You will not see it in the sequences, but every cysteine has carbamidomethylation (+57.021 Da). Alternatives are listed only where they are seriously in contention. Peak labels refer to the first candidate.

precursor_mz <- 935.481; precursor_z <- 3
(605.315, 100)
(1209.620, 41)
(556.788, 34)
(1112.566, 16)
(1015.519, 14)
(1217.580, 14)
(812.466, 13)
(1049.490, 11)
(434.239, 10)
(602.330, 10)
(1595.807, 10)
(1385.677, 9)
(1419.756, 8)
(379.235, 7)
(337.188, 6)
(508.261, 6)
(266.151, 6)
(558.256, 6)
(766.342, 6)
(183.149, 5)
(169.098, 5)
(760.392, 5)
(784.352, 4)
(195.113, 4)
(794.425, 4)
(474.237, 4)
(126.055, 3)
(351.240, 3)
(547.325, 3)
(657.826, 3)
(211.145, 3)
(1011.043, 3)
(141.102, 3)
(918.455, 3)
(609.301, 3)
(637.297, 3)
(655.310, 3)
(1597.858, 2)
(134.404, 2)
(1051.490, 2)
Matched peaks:
- 760.392: y7
- 918.455: y9 +SA
- 1015.519: y10 +P
- 508.261: y10 2+
- 1112.566: y11 +P
- 556.788: y11 2+
- 1209.620: y12 +P
- 605.315: y12 2+
- 1419.756: y14 +PL
- 794.425: y16 2+ +PA
- 1011.043: y21 2+
- 655.310: b6
- 784.352: b7 +E
- 1049.490: b10 +PPA
- 1217.580: b12 +PA
- 1385.677: b14 +PA
- 1595.807: b16 +PL
- 474.237: b5-H2O
- 637.297: b6-H2O
- 766.342: b7-H2O
- 141.102: int(PA-CO)
- 169.098: int(PA)
- 183.149: int(PL-CO)
- 195.113: int(PP)
- 211.145: int(PL)
- 266.151: int(PPA)
- 337.188: int(PAPA)
- 379.235: int(PAPL)
- 434.239: int(PPAPA)
- 547.325: int(PAPAPL)
- 558.256: int(PPAYE)
Peptide call: EPPPAYEPPAPAPAPLPPPSAPSVQSSR
Match probability: 0.90
Chemical formula: C128H194N32O39
Bond coverage: 10 of 27
Residues the ladder does not order: E1-Y6, P8-A10, P11-A12, P13-A14, P15-L16, S20-A21, P22-R28

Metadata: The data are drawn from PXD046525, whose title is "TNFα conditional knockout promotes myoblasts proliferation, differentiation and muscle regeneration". Sample source (organism): Mus musculus. Experimental condition: material: primary myoblasts; genotype: floxed control (Tnf flox); time: 2 days differentiation; extract: cytoplasmic protein fraction. Proteins were cut into peptides with trypsin. Setup: Orbitrap Exploris 480, HCD.